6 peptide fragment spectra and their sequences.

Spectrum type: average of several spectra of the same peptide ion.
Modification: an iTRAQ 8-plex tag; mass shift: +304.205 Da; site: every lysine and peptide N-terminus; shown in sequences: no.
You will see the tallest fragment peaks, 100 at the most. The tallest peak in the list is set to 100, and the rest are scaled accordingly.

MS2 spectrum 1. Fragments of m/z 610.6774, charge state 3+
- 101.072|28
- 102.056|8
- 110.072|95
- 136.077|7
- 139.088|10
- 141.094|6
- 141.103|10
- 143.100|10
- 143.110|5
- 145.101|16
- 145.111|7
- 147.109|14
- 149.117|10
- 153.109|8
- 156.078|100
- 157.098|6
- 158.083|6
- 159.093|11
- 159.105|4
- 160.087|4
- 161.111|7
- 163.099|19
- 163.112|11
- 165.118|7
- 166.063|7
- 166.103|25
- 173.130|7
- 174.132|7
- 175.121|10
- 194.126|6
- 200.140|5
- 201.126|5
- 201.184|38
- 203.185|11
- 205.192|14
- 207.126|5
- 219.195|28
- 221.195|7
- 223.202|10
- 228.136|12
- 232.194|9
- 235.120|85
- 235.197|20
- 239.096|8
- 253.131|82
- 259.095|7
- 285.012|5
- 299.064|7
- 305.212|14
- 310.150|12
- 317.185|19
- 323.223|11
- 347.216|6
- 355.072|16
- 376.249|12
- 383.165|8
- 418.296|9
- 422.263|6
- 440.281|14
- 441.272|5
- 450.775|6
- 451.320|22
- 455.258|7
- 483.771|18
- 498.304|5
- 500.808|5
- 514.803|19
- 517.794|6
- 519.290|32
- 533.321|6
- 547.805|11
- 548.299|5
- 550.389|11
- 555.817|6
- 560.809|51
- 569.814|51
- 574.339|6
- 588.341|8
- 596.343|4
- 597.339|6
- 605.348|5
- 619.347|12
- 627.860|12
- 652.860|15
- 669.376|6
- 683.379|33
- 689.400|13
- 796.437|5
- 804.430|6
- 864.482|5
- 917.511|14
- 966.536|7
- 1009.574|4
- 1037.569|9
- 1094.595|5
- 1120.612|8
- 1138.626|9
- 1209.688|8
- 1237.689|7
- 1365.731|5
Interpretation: RGDYLGATVQVIPH - 99%
Elemental formula: C75[13C]7H132N23[15N]O23; Backbone bonds with an ion: 10 of 13; Order not fixed by the main ion series: R1-D3, V11-I12
Ions assigned: Imm-Q 101.072, Imm-H 110.072, Imm-Y 136.077, y1 156.078, y2-H2O 235.120, y2 253.131, intact tag 305.212, b3^2 317.185, b5^2 455.258, b6^2 483.771, b7^2 519.290, b8-H2O^2 560.809, b8^2 569.814, b9^2 619.347, b10^2 683.379, b4 796.437, b6 966.536, a7 1009.574, b7 1037.569, b8-H2O 1120.612, b8 1138.626, a9 1209.688, b9 1237.689, b10 1365.731

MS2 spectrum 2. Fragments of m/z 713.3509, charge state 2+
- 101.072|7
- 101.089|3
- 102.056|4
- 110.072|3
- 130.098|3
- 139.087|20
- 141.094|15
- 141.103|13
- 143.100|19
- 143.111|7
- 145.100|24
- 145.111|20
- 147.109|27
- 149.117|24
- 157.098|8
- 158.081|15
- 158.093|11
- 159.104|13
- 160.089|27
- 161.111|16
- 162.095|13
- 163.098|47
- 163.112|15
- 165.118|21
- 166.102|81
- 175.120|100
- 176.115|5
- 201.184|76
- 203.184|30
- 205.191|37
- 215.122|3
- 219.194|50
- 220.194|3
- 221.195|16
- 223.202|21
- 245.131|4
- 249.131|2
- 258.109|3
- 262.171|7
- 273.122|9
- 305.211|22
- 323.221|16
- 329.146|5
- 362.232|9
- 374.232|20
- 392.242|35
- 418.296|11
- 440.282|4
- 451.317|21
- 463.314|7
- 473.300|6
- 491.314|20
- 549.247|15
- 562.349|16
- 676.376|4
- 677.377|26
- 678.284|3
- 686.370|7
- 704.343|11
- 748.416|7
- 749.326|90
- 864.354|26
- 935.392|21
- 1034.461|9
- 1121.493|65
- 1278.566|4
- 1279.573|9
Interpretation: SVAN(+0.98)AEQMDR - 99%
Elemental formula: C50[13C]7H96N17[15N]O22S; Backbone bonds with an ion: 7 of 9; Order not fixed by the main ion series: Q7-D9
Ions assigned: Imm-Q 101.072, Imm-E 102.056, y1-NH3 158.093, y1 175.120, int. AN(+0.98)A 258.109, y2-NH3 273.122, intact tag 305.211, int. AEQ 329.146, b1 392.242, a2 463.314, b2-H2O 473.300, b2 491.314, y4 549.247, b3 562.349, b4 677.377, y5 678.284, precursor-H2O^2 704.343, b5 748.416, y6 749.326, y7 864.354, y8 935.392, y9 1034.461

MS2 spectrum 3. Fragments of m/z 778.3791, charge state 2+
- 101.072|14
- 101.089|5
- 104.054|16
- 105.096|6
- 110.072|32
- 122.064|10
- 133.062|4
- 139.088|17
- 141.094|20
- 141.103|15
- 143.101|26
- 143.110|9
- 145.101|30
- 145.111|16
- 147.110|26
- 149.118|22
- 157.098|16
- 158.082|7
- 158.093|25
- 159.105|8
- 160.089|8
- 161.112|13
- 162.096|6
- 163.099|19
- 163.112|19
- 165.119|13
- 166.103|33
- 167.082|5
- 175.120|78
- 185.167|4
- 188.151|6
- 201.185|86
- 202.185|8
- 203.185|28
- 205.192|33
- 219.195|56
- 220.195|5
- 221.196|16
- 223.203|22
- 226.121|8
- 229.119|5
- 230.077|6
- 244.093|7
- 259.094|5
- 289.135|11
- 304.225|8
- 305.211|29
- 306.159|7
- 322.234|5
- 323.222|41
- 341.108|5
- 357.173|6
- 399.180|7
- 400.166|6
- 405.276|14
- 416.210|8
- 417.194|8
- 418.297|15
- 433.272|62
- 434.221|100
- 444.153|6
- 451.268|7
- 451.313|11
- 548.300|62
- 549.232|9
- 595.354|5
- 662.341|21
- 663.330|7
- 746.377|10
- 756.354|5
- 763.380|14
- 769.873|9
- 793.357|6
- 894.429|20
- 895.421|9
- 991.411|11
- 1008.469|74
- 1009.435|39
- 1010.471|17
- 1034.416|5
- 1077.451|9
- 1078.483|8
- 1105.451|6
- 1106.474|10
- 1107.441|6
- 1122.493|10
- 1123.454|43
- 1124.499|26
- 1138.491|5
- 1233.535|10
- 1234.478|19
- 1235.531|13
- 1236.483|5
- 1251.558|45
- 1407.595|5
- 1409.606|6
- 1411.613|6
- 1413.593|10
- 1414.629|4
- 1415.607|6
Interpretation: QN(+0.98)NMTLDQMR - 99%
Elemental formula: C55[13C]7H106N19[15N]O22S2; Backbone bonds with an ion: 9 of 9; Order not fixed by the main ion series: none
Ions assigned: Imm-Q 101.072, Imm-M 104.054, y1-NH3 158.093, y1 175.120, y2-NH3 289.135, intact tag 305.211, y2 306.159, int. LDQ 357.173, a1 405.276, y3-H2O 416.210, y3-NH3 417.194, b1 433.272, y3 434.221, b2 548.300, y4 549.232, b3 662.341, y6 763.380, precursor-NH3^2 769.873, b5 894.429, b5 isotope 895.421, y8-NH3 991.411, y8 1008.469, y9-H2O 1105.451, y9-NH3 1106.474

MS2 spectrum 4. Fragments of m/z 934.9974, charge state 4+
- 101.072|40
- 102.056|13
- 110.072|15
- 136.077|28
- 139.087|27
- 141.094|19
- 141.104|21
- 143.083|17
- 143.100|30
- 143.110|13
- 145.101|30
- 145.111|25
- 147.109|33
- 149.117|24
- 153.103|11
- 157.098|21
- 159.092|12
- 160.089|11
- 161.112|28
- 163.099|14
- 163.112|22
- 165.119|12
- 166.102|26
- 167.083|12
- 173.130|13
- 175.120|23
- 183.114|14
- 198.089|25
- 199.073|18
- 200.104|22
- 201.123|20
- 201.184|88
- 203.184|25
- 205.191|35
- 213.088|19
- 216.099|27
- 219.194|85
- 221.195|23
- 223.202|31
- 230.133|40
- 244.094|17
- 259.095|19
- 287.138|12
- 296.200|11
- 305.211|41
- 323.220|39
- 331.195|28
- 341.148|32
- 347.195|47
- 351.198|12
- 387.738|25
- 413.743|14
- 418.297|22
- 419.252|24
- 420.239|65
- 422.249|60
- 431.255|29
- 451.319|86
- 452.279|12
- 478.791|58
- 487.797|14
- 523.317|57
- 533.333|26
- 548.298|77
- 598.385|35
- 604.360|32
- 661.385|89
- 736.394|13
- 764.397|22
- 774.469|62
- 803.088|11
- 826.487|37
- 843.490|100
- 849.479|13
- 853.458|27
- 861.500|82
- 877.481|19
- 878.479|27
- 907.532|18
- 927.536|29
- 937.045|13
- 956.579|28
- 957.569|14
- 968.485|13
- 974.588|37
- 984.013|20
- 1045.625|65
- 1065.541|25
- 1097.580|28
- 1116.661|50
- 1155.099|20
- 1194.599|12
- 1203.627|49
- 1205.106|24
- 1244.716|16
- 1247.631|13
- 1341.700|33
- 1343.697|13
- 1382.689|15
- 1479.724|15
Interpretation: NELLSLAAQSPN(+0.98)QVTGVRPN(+0.98)GLEDTPMFK - 99%
Elemental formula: C149[13C]14H266N42[15N]2O53S; Backbone bonds with an ion: 18 of 28; Order not fixed by the main ion series: Q13-V14, T15-N20, G21-D24, P26-M27
Ions assigned: Imm-Q 101.072, Imm-E 102.056, int. AQS 287.138, intact tag 305.211, int. PN(+0.98)Q 341.148, y4^2 413.743, b1 419.252, y1 451.319, b2 548.298, y2 598.385, b3 661.385, b4 774.469, y4 826.487, b5-H2O 843.490, b5 861.500, y5 927.536, b6-H2O 956.579, b6-NH3 957.569, b6 974.588, y15^2 984.013, b7 1045.625, y17^2 1097.580, b8 1116.661, y18^2 1155.099, y19-H2O^2 1194.599, y19^2 1203.627, b9 1244.716, y9 1341.700

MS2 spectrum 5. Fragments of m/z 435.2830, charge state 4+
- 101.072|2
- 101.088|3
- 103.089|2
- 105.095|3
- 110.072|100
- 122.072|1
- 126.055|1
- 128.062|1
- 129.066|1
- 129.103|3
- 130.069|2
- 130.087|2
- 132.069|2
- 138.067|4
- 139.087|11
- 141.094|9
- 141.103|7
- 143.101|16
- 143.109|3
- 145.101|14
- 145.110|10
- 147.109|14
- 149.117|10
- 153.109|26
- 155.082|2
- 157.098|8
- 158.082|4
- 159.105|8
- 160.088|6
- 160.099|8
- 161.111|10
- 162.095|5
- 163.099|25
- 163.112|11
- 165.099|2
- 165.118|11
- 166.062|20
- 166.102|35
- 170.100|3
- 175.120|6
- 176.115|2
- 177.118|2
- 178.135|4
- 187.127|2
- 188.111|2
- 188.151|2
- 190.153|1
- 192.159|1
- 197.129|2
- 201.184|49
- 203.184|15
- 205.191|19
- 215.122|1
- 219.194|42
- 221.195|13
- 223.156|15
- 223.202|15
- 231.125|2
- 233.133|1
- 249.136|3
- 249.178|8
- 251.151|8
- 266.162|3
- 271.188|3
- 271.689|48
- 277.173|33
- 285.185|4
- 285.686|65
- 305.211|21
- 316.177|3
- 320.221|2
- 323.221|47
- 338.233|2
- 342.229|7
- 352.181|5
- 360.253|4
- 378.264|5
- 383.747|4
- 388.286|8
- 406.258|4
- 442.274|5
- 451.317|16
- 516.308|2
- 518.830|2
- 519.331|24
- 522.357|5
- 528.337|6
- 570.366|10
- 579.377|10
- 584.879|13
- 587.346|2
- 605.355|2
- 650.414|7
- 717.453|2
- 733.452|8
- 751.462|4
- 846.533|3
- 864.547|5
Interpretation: KHITAGAK - 98%
Elemental formula: C57[13C]21H136N21[15N]3O19; Backbone bonds with an ion: 6 of 7; Order not fixed by the main ion series: K1-H2
Ions assigned: Imm-H 110.072, intact tag 305.211, b6^3 406.258, y1 451.317, y2 522.357, y3 579.377, y4 650.414, y5-H2O 733.452, y5 751.462, y6-H2O 846.533, y6 864.547

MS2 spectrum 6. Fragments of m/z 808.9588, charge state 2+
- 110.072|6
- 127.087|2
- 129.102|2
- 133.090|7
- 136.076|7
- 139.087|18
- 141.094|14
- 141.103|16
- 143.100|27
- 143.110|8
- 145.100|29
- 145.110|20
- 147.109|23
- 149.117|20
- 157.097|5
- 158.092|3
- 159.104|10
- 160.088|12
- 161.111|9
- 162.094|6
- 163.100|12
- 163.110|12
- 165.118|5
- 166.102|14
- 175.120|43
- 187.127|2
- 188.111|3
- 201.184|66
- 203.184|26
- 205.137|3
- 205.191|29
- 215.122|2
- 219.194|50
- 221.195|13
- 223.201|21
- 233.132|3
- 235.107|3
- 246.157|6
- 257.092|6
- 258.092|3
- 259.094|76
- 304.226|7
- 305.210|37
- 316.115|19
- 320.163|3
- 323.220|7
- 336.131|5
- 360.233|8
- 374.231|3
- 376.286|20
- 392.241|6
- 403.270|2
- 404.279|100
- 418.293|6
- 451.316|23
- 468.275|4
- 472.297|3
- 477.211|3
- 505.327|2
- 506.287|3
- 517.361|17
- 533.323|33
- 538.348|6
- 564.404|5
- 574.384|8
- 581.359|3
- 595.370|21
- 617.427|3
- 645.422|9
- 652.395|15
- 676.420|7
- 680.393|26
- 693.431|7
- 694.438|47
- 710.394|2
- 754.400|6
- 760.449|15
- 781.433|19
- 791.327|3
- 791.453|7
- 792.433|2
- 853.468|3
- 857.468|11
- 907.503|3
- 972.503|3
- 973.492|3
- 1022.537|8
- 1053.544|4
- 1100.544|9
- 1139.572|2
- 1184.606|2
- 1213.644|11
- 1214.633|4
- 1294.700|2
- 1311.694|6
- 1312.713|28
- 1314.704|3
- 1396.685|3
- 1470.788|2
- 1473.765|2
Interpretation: VLGAN(+0.98)FDGSK - 99%
Elemental formula: C58[13C]14H117N17[15N]2O22; Backbone bonds with an ion: 9 of 9; Order not fixed by the main ion series: none
Ions assigned: intact tag 305.210, a1 376.286, b1 404.279, y1 451.316, b2 517.361, y2 538.348, b3 574.384, y3 595.370, a4 617.427, b4 645.422, y4 710.394, b5 760.449, y5 857.468, b7 1022.537, y8 1100.544, y9 1213.644, y9 isotope 1214.633

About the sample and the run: Sample organism: Escherichia coli. Precursor fragmentation: HCD.